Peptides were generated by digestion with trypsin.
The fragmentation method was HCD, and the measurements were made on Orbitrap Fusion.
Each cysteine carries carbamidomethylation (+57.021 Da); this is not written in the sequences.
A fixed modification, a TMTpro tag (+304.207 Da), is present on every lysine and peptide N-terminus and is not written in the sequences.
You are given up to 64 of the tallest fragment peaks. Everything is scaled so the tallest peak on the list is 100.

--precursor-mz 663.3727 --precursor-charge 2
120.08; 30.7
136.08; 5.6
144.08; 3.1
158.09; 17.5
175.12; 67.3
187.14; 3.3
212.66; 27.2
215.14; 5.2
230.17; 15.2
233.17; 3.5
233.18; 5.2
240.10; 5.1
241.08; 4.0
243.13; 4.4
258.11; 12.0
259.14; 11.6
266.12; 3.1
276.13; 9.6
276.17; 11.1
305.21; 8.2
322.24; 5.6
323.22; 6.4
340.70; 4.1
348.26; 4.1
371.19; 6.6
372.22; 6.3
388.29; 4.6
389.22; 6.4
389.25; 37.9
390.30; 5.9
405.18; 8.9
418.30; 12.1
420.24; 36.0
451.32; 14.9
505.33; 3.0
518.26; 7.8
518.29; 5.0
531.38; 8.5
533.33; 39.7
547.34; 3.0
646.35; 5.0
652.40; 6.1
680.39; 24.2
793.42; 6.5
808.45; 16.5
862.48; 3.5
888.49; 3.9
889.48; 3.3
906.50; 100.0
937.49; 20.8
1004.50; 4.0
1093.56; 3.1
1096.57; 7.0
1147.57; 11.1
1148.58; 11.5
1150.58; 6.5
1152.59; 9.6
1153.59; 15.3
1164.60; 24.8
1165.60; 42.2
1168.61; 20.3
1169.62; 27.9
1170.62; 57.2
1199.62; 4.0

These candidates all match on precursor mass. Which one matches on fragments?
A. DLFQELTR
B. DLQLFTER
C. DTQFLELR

A, peptide DLFQELTR.

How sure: 99%
What each peak is: 120.08 [imm F]; 158.09 [y(1)-NH3]; 175.12 [y(1)]; 187.14 [internal LT-CO]; 215.14 [internal LT]; 240.10 [internal QE-H2O]; 243.13 [internal EL]; 258.11 [internal QE]; 259.14 [y(2)-NH3]; 276.13 [internal FQ]; 276.17 [y(2)]; 305.21 [whole tag]; 371.19 [internal QEL]; 372.22 [y(3)-NH3]; 389.22 [internal LFQ]; 389.25 [y(3)]; 405.18 [internal FQE]; 420.24 [b(1)]; 505.33 [a(2)]; 518.26 [internal LFQE]; 518.29 [y(4)]; 533.33 [b(2)]; 646.35 [y(5)]; 652.40 [a(3)]; 680.39 [b(3)]; 793.42 [y(6)]; 808.45 [b(4)]; 888.49 [y(7)-H2O]; 889.48 [y(7)-NH3]; 906.50 [y(7)]; 937.49 [b(5)]